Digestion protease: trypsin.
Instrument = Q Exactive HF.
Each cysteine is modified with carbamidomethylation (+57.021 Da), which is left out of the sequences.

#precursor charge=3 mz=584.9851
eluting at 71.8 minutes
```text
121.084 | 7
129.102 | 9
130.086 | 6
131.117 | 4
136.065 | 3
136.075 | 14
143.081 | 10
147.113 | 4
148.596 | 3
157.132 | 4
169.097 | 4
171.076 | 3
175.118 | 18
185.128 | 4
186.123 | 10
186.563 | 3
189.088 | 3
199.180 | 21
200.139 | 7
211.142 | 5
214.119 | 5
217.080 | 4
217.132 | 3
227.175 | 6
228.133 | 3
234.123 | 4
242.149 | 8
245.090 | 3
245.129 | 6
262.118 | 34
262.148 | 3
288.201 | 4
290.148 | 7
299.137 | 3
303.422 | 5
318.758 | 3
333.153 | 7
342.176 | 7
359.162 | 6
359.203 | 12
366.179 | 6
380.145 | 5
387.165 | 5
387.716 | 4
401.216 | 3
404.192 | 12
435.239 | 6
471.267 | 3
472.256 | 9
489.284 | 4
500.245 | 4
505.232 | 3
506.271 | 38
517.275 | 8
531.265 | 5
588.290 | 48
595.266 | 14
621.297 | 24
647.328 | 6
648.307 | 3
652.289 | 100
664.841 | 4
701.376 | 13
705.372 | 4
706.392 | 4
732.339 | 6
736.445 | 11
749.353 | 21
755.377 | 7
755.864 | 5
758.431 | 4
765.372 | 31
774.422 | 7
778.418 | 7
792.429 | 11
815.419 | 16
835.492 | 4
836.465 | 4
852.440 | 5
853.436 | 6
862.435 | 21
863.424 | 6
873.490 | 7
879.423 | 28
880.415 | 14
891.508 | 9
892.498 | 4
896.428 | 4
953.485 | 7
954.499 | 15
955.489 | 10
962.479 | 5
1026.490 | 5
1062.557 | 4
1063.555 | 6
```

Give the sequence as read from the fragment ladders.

At charge 3+, a precursor m/z of 584.9851 gives a neutral mass of 1751.933 Da.

Starting from water plus a proton (19.018), the y series reads from the C-terminus:
y1 175.118: +156.100 = R
y2 262.148: +87.030 = S
y3 359.203: +97.055 = P
y4 506.271: +147.068 = F
y5 621.297: +115.026 = D
y6 749.353: +128.056 = Q
y7 862.435: +113.082 = L/I
y9 1062.557: +200.122 = a gap that fits L/I + S, or T + V (order open)
From the last y ion up to MH+: 690.38 = an unresolved gap

b fragments, read from the N-terminus, starting with one proton (1.007):
b2 227.175: +226.168 = perhaps L/I + L/I
b(n) 792.429: +565.254 = an unresolved gap
b(n) 891.508: +99.079 = V

Given the precursor mass, the b ion at 227.175 and the y ion at 1062.557 break bonds that are 464.22 apart: an unresolved gap
Given the precursor mass, the b ion at 792.429 and the y ion at 1062.557 break bonds that are 101.04 apart: T

Reading, N- to C-terminus: [gap 226.168][gap 464.22]TVLQDFPSR (unresolved stretches are given as masses). L = Leu or Ile.

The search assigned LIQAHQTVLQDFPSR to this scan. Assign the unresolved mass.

Gap 226.168 -> LI (226.168)
Gap 464.22 -> QAHQ (464.213)
Calculated mass 1751.932 Da; observed 1751.933 Da.

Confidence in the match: 99%
Fragment ions:
175.118: y1+
199.180: a2+
227.175: b2+
262.148: y2+
342.176: y3-NH3+
359.203: y3+
366.179: y6-H2O++
387.716: b7-H2O++
472.256: y8-H2O++
506.271: y4+
621.297: y5+
749.353: y6+
755.377: y13-NH3++
774.422: b7-H2O+
792.429: b7+
862.435: y7+
873.490: b8-H2O+
891.508: b8+
1062.557: y9+